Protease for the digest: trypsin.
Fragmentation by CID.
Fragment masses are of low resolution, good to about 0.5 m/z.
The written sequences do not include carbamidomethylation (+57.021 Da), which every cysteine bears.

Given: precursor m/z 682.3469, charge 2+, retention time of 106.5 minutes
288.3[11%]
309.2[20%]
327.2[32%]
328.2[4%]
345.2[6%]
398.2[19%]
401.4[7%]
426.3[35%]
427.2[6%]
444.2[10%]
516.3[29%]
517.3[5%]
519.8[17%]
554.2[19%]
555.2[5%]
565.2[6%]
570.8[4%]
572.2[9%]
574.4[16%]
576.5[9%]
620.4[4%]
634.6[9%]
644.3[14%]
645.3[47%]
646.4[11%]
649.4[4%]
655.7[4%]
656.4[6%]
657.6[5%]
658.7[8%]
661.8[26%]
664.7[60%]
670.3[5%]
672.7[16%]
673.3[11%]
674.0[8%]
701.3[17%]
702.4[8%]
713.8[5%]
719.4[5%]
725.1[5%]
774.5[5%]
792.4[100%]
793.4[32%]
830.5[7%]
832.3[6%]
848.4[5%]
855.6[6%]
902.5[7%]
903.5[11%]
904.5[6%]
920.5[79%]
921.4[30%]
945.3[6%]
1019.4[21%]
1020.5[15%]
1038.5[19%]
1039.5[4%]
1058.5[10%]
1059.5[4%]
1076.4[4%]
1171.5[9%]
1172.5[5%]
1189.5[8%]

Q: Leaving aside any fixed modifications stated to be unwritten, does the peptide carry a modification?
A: None.

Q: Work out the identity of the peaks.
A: 288.3 -> y2, 401.4 -> y3, 516.3 -> y4, 645.3 -> y5, 792.4 -> y6, 920.5 -> y7, 1019.4 -> y8, 574.4 -> y9++, 345.2 -> b3, 444.2 -> b4, 572.2 -> b5, 719.4 -> b6, 848.4 -> b7, 1076.4 -> b9, 1189.5 -> b10, 774.5 -> y6-H2O, 902.5 -> y7-H2O, 903.5 -> y7-NH3, 327.2 -> b3-H2O, 426.3 -> b4-H2O, 554.2 -> b5-H2O, 701.3 -> b6-H2O, 945.3 -> b8-H2O, 1058.5 -> b9-H2O, 1171.5 -> b10-H2O, 673.3 -> p-H2O++, 517.3 -> y4 isotope, 646.4 -> y5 isotope, 793.4 -> y6 isotope, 904.5 -> y7-NH3 isotope, 921.4 -> y7 isotope, 1020.5 -> y8 isotope

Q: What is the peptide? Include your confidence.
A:
1) ESQVQFEDLLR | 99%

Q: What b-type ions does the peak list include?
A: b3, b4, b5, b6, b7, b9 and b10.

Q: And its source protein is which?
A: Small ribosomal subunit protein mS23 (CGI_10003034, K1PSU9), residues 141 to 151 (shared; other genes: 3).